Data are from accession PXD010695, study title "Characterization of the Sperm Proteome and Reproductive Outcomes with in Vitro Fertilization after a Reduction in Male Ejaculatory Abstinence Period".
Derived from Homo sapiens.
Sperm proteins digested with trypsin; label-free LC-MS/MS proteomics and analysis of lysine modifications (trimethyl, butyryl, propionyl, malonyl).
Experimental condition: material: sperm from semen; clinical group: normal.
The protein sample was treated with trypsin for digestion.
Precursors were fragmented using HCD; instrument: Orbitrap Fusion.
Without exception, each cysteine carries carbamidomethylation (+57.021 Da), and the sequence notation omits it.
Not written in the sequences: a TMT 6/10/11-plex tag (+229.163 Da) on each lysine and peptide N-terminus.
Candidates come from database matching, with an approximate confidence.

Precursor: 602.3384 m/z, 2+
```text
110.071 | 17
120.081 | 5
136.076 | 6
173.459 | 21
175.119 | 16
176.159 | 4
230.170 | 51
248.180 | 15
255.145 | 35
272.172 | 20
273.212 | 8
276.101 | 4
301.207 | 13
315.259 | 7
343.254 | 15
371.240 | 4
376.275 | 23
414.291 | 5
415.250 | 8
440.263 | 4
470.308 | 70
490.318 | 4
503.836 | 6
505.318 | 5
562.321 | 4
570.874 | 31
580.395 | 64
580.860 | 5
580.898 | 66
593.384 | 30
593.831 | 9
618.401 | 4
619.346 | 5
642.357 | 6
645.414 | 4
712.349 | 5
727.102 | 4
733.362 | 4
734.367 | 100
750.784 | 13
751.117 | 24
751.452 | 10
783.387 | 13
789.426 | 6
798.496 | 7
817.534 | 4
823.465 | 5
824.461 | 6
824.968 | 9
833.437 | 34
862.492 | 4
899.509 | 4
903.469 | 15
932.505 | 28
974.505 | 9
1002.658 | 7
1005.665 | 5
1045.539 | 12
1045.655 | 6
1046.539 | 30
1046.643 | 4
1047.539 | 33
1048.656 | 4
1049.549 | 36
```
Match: ANFGDVVPR
Match confidence: high, 99%
Monoisotopic mass: 1202.6611 Da | Cleavages seen: 8 of 8 | Taxon: Homo sapiens | Order taken from the database: none
Identified fragments: 120.081 is imm(F), 175.119 is y1, 230.170 is cleaved tag, 255.145 is y2-NH3, 272.172 is y2, 273.212 is a1, 301.207 is b1, 371.240 is y3, 415.250 is b2, 470.308 is y4, 562.321 is b3, 593.831 is precursor-NH3++, 619.346 is b4, 642.357 is y6, 734.367 is b5, 789.426 is y7, 833.437 is b6, 903.469 is y8, 932.505 is b7